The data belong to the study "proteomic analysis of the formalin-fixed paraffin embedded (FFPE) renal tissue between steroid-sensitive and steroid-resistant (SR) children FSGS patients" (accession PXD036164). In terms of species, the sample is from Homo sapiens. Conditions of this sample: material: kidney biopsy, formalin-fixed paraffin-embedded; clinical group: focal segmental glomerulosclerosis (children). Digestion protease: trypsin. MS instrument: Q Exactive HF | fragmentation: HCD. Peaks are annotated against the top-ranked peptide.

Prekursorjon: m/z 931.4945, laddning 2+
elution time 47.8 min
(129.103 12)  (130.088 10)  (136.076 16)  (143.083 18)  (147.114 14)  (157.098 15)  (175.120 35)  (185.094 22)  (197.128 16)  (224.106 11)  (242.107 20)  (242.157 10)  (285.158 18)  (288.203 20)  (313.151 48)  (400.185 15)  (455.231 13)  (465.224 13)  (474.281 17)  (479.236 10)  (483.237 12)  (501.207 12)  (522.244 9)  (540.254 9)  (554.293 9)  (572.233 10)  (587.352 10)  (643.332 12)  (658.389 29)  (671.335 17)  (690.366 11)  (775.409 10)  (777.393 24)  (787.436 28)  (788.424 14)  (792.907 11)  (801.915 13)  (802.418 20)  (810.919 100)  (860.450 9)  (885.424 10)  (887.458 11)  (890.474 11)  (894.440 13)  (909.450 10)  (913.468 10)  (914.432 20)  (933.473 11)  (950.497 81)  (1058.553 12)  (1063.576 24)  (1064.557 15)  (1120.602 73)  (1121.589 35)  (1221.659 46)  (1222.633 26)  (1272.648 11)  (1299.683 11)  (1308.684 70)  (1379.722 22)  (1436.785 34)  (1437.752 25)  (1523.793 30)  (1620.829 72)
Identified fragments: 175.120 [y1 +R]; 288.203 [y2 +L]; 587.352 [y4 +LE[Carbamidomethyl]]; 658.389 [y5 +A]; 787.436 [y6 +E]; 950.497 [y7 +Y]; 1063.576 [y8 +I]; 1120.602 [y9 +G]; 1221.659 [y10 +T]; 1308.684 [y11 +S]; 1379.722 [y12 +A]; 690.366 [y12^2+]; 1523.793 [y14 +SG]; 1620.829 [y15 +P]; 810.919 [y15^2+]; 860.450 [y16^2+ +V]; 143.083 [b2 +AA]; 554.293 [b7]; 933.473 [y7-17]; 801.915 [y15-18^2+]; 887.458 [y17-17^2+]; 157.098 [internal PS-28]; 185.094 [internal PS]; 197.128 [internal VP]; 313.151 [internal PSGA]; 400.185 [internal PSGAS]; 136.076 [imm. Y]; 802.418 [y15-18^2+ iso1]
Rank 1: AAVPSGASTGIYEALE[Carbamidomethyl]LR - 75%